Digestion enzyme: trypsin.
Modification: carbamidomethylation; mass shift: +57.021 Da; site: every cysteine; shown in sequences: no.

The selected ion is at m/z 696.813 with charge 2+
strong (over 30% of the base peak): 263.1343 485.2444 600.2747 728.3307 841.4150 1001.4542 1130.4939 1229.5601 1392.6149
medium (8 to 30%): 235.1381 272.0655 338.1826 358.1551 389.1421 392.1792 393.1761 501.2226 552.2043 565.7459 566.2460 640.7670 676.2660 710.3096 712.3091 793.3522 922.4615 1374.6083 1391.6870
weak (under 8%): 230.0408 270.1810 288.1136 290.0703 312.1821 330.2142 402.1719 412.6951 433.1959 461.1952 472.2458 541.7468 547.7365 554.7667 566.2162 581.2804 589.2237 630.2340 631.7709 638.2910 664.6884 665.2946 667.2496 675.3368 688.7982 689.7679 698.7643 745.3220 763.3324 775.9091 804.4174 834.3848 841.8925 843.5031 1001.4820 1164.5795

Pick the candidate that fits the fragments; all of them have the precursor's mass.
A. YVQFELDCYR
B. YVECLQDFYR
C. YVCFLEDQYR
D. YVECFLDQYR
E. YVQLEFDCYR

Option B. Ion matches (b and y): 5 for A, 15 for B, 6 for C, 10 for D and 5 for E.

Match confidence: 0.99
Fragment matches: a2 (235.1381), b2 (263.1343), y2 (338.1826), b3 (392.1792), y6-NH3++ (412.6951), y3 (485.2444), y7++ (501.2226), b4 (552.2043), y8++ (565.7459), y8++ iso1 (566.2460), y4 (600.2747), b5 (665.2946), y5-H2O (710.3096), y5 (728.3307), b6 (793.3522), y6 (841.4150), y7 (1001.4542), y8 (1130.4939), y9 (1229.5601), precursor (1392.6149)